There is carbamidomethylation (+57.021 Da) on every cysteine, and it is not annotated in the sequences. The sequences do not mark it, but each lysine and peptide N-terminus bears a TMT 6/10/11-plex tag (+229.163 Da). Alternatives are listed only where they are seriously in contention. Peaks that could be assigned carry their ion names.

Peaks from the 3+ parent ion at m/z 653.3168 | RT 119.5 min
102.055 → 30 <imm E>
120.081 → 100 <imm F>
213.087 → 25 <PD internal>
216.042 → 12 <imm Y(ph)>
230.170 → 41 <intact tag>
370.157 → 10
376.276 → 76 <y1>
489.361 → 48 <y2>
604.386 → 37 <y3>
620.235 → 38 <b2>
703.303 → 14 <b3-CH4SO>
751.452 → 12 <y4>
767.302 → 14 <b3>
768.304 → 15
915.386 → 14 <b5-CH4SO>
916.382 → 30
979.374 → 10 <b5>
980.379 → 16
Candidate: M[+15.9949]Y[+79.9663]FPDVEFDIK 0.99
Matched intensity: 87%; Bonds covered: 7 of 10; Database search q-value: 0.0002; Protein match: Neuroblast differentiation-associated protein AHNAK (AHNAK, Q09666); Taxon: Homo sapiens

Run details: The biological material was derived from Homo sapiens. The proteins had been digested by trypsin. MS2 spectra: HCD, acquired on Q Exactive.